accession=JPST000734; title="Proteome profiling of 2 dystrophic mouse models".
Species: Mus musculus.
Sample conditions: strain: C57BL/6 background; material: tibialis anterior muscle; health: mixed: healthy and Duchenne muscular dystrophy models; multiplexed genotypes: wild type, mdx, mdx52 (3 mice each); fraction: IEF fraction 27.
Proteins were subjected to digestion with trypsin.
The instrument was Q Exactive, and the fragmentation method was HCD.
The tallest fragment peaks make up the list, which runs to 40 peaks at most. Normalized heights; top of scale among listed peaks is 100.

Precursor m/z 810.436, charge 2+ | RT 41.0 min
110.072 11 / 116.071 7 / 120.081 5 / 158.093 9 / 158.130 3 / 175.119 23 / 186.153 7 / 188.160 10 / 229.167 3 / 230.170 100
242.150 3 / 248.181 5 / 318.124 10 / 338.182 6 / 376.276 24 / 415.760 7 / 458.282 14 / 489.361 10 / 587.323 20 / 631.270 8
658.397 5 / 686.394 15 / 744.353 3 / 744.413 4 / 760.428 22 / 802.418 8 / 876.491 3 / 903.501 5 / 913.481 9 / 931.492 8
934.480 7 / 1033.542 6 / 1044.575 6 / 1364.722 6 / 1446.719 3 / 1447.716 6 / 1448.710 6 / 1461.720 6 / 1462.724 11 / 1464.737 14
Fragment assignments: {"y_1": 175.119, "y_8": 934.480, "y_9": 1033.542, "b_1": 458.282, "b_2": 587.323, "b_3": 686.394, "b_6": 931.492, "b_7": 1044.575, "y_1-NH3": 158.093, "y_2-NH3": 318.124, "b_6-H2O": 913.481, "a_3": 658.397, "a_6": 903.501, "whole tag": 230.170}
Interpretation: (tmt)-K(succ)EVTGSIQLC(cam)R (90%)
Mods: a TMT 6/10/11-plex tag on the N-terminus, succinylation on K1 and carbamidomethylation on C10
Elemental formula: C65[13C]4H119N18[15N]O23S
Calculated monoisotopic mass: 1618.8551 Da
Share of listed intensity explained: 54%
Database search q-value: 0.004
Protein: Sarcoplasmic/endoplasmic reticulum calcium ATPase 1 (Atp2a1, Q8R429)
Species: Mus musculus
Measured neutral mass: 1618.857 Da